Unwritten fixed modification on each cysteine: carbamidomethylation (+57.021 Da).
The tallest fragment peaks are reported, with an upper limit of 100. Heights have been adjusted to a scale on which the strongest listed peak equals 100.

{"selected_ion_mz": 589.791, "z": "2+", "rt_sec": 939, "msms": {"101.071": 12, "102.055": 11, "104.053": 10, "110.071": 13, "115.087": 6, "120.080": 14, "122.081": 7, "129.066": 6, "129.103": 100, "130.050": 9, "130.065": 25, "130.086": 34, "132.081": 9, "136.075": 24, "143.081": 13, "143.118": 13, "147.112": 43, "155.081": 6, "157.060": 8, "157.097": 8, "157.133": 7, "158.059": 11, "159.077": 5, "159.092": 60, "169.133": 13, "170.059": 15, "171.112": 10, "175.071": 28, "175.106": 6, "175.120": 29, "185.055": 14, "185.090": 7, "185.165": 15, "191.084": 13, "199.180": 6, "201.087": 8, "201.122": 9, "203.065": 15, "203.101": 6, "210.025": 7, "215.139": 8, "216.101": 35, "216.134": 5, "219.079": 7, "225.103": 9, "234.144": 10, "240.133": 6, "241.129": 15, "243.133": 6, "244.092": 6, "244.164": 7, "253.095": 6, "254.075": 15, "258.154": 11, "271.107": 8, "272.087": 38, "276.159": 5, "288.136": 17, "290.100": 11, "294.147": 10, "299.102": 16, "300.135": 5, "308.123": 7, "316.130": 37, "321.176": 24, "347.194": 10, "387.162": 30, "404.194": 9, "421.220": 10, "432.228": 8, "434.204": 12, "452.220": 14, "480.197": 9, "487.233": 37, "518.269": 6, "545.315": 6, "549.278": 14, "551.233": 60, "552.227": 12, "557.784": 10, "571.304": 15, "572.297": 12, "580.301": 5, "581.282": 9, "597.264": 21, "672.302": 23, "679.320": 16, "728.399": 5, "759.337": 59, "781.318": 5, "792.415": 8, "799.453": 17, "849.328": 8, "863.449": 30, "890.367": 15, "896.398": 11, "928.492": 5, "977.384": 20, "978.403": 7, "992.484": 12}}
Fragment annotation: 147.112 [y1 +K]; 294.147 [y2 +M(ox)]; 551.233 [y4 +PC]; 679.320 [y5 +K]; 792.415 [y6 +L]; 863.449 [y7 +A]; 432.228 [y7^2]; 992.484 [y8 +E]; 316.130 [b2 +WE]; 387.162 [b3 +A]; 129.103 [y1-18]; 130.086 [y1-17]; 487.233 [y4-64]; 799.453 [y7-64]; 928.492 [y8-64]; 288.136 [a2]; 581.282 [parent-17^2]; 102.055 [Imm-E]; 104.053 [Imm-M]; 159.092 [Imm-W]
Possible sequences:
  WEALKPCM(ox)K (prob. 99%)
Modified residues: oxidation on M8; Molecular formula: C52H83N13O14S2; Calculated monoisotopic mass: 1177.5624 Da; Share of listed intensity explained: 36%; Precursor neutral mass: 1177.567 Da; Order not fixed by the main ion series: P6-C7

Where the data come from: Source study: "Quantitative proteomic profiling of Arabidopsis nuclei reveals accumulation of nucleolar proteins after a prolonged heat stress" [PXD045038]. The material is from Arabidopsis thaliana. The study asks how heat stress changes the nuclear proteome of Arabidopsis seedlings. Nuclei were isolated from 15-day-old Col-0 seedlings at 22 °C, after 37 °C for 4 h or 24 h, and after 24 h recovery at 22 °C, with three biological replicates each, and analysed by label-free quantification. Conditions of this sample: strain: Col-0; material: seedling nuclei; time: 15-day-old seedlings; medium: MS medium with 1% sucrose; extract: nuclear protein extract. Proteolysis: trypsin. Data were collected on Q Exactive Plus.